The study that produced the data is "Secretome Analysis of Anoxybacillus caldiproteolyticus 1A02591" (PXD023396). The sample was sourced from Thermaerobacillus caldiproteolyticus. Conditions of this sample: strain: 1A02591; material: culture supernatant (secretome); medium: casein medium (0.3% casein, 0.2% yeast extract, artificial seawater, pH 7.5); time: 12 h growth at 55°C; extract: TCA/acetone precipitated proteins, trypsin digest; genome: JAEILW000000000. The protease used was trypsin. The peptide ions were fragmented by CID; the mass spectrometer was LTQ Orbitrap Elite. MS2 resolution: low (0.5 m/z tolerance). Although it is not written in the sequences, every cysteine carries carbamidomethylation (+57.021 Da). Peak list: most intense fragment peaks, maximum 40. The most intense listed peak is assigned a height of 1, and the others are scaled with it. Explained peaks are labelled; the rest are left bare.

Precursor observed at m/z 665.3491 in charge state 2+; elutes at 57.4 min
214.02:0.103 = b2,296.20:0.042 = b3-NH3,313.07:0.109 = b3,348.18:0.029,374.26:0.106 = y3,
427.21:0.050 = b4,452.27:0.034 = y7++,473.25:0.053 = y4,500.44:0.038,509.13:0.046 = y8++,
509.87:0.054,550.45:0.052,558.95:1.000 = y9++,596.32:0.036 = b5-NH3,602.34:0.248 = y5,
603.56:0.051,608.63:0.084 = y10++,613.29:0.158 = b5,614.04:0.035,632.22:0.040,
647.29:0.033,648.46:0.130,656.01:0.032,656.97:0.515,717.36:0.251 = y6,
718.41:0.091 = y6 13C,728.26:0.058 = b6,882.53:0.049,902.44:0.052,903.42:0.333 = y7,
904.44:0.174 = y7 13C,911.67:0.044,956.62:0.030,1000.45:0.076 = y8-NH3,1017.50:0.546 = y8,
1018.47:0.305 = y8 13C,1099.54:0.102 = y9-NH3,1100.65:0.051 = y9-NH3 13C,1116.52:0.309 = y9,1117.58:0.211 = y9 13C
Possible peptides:
1) NVVNWDEVAKR (0.99)
Mods: none
Molecular formula: C58H92N18O18
Calculated monoisotopic mass: 1328.6837 Da
Precursor error: -0.0 ppm
Explained intensity: 79%
Bonds covered: 8 of 10
Protein: Superoxide dismutase (HNR31_000242, A0A7W0BXE2)
Residues: 187-197
Organism: Thermaerobacillus caldiproteolyticus
Observed mass: 1328.684 Da
Order not shown by the fragments: A9-R11